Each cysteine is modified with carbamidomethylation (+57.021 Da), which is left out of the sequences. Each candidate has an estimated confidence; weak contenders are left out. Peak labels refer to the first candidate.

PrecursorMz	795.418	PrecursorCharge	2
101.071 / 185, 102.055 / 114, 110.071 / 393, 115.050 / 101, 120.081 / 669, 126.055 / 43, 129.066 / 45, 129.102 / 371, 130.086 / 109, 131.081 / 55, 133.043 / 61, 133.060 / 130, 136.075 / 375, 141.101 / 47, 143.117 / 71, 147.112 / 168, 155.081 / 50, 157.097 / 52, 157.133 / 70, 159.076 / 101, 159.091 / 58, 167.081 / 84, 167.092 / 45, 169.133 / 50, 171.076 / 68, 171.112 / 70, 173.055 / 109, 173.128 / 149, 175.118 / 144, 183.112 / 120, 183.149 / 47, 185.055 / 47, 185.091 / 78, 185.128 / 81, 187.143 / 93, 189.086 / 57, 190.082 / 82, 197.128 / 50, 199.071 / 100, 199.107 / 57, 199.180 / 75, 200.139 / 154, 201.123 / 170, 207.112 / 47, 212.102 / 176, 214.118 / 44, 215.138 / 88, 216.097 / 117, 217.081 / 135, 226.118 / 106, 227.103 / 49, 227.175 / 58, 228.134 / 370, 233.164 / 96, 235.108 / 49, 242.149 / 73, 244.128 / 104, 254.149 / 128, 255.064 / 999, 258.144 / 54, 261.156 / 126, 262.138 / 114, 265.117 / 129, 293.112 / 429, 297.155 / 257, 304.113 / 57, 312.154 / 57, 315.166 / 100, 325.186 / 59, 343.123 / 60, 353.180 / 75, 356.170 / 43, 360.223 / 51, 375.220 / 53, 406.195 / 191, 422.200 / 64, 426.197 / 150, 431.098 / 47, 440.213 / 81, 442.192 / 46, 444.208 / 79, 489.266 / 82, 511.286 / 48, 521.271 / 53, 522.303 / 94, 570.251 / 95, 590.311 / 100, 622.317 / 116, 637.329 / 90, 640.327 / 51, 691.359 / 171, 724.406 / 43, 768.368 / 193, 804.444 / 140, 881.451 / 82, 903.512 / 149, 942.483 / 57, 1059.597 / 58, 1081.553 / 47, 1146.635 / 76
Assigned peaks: imm E (102.055), b1 (115.050), y1-H2O (129.102), y1-NH3 (130.086), y1 (147.112), a2 (200.139), b2 (228.134), y2-H2O (244.128), y2 (262.138), b3-H2O (297.155), SES internal (304.113), b3 (315.166), y3 (375.220), b4-H2O (426.197), b4 (444.208), y4 (489.266), b6-H2O (570.251), y5 (590.311), y6 (691.359), y7 (804.444), y8 (903.512), y10 (1059.597), y11 (1146.635)
Leading candidate: [Carbamyl]-AISESGVVLTTNLDK
How sure: 0.90
Formula: C67H116N18O26; Theoretical neutral mass: 1588.8308 Da; Matched intensity: 27%; Backbone bonds with an ion: 13 of 14; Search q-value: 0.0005; Protein match: Carboxylesterase 1C (Ces1c, P10959); Measured neutral mass: 1588.821 Da; Residues the ladder does not order: G6-V7

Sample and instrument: Sample from Rattus norvegicus. The study defines the protein composition of scent marks deposited by female rats and compares it with voided urine and clitoral gland extracts to identify the tissue origin of scent proteins. Samples come from Brown Norway and Wistar Han laboratory females and from wild-caught females, and were analysed by label-free quantitative proteomics. Proteolysis was carried out with trypsin.